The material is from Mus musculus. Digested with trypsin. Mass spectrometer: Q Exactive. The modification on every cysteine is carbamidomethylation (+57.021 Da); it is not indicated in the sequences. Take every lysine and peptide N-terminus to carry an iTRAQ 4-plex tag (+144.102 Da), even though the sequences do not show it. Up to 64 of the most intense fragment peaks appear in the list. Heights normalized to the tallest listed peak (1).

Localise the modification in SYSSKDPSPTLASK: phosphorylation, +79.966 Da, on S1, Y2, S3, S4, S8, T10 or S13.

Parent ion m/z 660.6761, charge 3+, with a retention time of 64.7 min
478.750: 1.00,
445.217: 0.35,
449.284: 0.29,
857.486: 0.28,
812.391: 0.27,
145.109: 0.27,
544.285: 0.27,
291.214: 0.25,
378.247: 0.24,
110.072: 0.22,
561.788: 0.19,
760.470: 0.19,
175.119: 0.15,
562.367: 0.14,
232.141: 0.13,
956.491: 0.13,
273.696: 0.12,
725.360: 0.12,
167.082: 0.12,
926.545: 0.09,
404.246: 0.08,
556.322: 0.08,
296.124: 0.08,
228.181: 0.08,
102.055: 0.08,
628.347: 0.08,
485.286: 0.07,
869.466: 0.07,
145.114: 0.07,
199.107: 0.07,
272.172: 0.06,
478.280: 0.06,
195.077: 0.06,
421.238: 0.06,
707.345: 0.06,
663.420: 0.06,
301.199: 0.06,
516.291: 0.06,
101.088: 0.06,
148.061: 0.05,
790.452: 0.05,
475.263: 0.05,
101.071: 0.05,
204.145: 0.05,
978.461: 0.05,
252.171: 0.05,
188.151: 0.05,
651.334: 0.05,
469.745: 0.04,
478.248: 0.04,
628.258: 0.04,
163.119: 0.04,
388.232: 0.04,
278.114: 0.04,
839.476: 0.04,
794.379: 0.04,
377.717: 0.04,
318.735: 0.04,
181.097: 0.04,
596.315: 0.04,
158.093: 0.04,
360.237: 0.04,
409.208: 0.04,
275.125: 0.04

Fits S8, not T10: y5+ at 663.420 and y6+ at 760.470. S8 fits b5++ at 421.238, b6++ at 478.750 and b6+ at 956.491; the alternative, S4, fails to. S8 fits b5++ at 421.238, b6++ at 478.750 and b6+ at 956.491; the alternative, S3, fails to. The modification resides on S8; written in full, SYSSKDPS(ph)PTLASK.

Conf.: 0.99
Matched peaks:
y1+: 291.214
y2+: 378.247
y3+: 449.284
y4+: 562.367
y5+: 663.420
y6+: 760.470
b1+: 232.141
b5++: 421.238
b6+: 956.491
b6++: 478.750
y2-H2O+: 360.237
y8-H3PO4+: 926.545
b6-H2O++: 469.745
b8-H3PO4++: 561.788
a1+: 204.145
int. PT-H2O: 181.097
int. PT: 199.107
int. KD: 388.232
int. SKD: 475.263
int. KDP: 485.286
tag ion: 145.109